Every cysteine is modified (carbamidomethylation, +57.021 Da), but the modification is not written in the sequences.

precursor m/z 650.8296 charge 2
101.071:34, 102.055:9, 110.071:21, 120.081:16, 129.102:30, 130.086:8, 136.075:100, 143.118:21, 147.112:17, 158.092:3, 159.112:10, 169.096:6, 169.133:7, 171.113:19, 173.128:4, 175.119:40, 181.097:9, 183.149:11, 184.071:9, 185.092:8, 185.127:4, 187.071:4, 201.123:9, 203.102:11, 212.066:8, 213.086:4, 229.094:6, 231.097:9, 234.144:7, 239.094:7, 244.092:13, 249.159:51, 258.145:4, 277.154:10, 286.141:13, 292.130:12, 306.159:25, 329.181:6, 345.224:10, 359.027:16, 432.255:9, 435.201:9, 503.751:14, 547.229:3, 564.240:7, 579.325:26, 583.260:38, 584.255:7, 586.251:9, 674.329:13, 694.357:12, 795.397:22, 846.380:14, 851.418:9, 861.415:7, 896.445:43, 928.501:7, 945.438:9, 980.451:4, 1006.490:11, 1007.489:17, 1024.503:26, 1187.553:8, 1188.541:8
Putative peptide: IYQTTDFSGIR 99%
Calculated monoisotopic mass: 1299.6459 Da
Precursor mass error: -1.0 ppm
Explained intensity: 53%
Cleavages seen: 8 of 10
Neutral mass: 1299.645 Da
Fragment matches:
- imm(Y), 136.075
- a2, 249.159
- y8, 896.445
- y1, 175.119
- imm(Q), 101.071
- y9, 1024.503
- y5, 579.325
- y7, 795.397
- int GI-CO, 143.118
- int GI, 171.113
- imm(F), 120.081
- y9-H2O^2, 503.751
- int YQ, 292.130
- y6, 694.357
- int TT, 203.102
- y9-H2O, 1006.490
- b2, 277.154
- y3, 345.224
- y4, 432.255
- int TT-H2O, 185.092
- int SGI, 258.145
- y1-NH3, 158.092

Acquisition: Derived from Homo sapiens. Sample details: clinical group: rheumatoid arthritis; material: CD14+ monocytes; treatment: tocilizumab; time: 4 months; method: LC-MS/MS Q Exactive. For these spectra the fragmentation method was HCD.